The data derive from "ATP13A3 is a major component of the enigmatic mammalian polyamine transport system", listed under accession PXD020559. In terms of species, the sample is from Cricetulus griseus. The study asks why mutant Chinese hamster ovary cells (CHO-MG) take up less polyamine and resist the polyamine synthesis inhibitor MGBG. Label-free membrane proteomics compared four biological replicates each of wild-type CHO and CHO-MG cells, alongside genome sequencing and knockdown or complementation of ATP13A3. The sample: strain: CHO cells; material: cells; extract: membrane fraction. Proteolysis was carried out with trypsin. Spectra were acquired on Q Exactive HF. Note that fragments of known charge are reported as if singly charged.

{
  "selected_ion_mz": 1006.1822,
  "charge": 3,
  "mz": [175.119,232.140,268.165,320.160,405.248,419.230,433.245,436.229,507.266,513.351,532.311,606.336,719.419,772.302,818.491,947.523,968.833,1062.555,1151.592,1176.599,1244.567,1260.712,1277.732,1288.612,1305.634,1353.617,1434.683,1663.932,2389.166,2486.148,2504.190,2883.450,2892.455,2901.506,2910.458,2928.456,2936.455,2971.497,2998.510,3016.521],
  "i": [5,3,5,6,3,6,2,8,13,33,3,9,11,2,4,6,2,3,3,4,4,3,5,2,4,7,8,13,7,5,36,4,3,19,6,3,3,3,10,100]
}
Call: DGSASGTTLLEALDC(+57.02)ILPPTRPTDKPLR with a sodium ion in place of a proton (+21.982 Da) (unlocalised)
Match confidence: 0.40
Observed mass: 3015.525 Da
Identified fragments: y1 175.119 | y4 513.351 | y11-NH3 1260.712 | y11 1277.732 | b14 1353.617 | y14 1663.932 | b23 2389.166 | b24 2504.190 | y27 2901.506 | precursor 3016.521